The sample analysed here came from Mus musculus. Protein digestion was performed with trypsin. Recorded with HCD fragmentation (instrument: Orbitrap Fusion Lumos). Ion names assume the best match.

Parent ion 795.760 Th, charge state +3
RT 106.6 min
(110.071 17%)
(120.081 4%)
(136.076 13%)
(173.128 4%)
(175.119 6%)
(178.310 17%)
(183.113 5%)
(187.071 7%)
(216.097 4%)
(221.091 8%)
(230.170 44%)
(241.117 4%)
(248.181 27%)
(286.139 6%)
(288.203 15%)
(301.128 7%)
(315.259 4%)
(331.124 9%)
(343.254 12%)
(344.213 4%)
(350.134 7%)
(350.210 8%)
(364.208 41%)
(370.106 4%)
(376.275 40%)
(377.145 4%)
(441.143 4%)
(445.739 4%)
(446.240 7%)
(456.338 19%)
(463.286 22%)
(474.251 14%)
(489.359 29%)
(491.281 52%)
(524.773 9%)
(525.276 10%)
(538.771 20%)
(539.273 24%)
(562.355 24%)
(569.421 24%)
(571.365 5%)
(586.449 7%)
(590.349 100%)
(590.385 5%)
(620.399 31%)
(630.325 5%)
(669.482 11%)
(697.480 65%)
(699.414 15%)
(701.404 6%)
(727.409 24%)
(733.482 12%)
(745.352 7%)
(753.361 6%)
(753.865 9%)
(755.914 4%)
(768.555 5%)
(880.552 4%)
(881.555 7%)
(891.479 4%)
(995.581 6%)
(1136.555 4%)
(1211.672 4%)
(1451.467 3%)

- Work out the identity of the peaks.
  m/z 376.28: y1 +K[TMT6plex]
m/z 489.36: y2 +L
m/z 620.40: y3 +M
m/z 733.48: y4 +I
m/z 880.55: y5 +F
m/z 995.58: y6 +D
m/z 344.21: b2 +[TMT6plex]-GG
m/z 491.28: b3 +F
m/z 590.35: b4 +V
m/z 727.41: b5 +H
m/z 364.21: b5++
m/z 445.74: b6++ +Y
m/z 474.25: b7++ +G
m/z 538.77: b8++ +E
m/z 753.36: b12++
m/z 463.29: a3
m/z 562.36: a4
m/z 699.41: a5
m/z 187.07: internal GE
m/z 216.10: internal TN
m/z 221.09: internal YG
m/z 286.14: internal GEV
m/z 301.13: internal HY
m/z 331.12: internal TND
m/z 350.13: internal YGE
m/z 377.15: internal NDF
m/z 110.07: imm(H)
m/z 120.08: imm(F)
m/z 136.08: imm(Y)
m/z 230.17: cleaved tag
m/z 539.27: b8++ isotope
m/z 753.87: b12++ isotope

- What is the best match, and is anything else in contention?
  * [TMT6plex]-GGFVHYGEVTNDFIMLK[TMT6plex] (near certain)

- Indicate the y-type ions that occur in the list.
  y1, y2, y3, y4, y5 and y6.

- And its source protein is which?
  Large ribosomal subunit protein uL3 (Rpl3, P27659), residues 318 to 334 (other genes whose proteins hold it: 1).

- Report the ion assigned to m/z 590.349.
  The identity of the m/z 590.349 peak is b4: the first 4 residues (GGFV), charge 1+.

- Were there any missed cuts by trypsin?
  None present.